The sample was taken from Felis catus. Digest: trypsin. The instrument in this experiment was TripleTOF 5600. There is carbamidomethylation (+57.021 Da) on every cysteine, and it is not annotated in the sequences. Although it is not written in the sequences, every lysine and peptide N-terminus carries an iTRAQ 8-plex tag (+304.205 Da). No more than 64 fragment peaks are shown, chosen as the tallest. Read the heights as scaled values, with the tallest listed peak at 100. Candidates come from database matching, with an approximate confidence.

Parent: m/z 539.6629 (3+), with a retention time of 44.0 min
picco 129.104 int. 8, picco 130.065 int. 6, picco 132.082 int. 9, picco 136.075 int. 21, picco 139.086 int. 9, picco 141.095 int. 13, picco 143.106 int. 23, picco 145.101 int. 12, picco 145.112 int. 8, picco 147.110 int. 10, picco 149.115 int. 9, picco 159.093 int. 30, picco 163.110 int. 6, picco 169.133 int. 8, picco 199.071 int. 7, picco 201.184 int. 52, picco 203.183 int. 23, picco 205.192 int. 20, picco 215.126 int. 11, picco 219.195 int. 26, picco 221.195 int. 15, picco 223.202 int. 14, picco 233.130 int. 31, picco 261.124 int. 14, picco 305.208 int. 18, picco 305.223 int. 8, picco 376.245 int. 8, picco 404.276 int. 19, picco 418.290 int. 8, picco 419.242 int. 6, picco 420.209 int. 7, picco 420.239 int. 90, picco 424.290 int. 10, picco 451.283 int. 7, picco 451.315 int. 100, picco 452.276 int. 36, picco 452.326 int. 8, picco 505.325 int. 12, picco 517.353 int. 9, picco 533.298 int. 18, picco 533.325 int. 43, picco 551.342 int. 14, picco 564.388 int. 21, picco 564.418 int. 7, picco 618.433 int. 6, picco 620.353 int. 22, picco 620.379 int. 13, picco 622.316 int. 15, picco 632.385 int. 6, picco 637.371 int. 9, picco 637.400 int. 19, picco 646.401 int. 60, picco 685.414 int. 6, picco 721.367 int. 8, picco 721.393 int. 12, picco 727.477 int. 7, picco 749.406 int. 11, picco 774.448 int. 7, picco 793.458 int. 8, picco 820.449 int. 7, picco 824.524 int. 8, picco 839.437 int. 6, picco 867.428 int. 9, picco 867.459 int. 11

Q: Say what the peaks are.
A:
immonium Y 136.075
b1 420.239
y1 451.315
a2 505.325
b2 533.325
b3 646.401
y3 727.477
y4 824.524

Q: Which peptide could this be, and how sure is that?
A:
1. DILFPYIK [0.98]

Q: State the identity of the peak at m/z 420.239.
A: m/z 420.239 = b1; the first residue (D), charge 1+.

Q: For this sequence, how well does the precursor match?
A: We calculate m/z 539.6672, so the error is -8.0 ppm.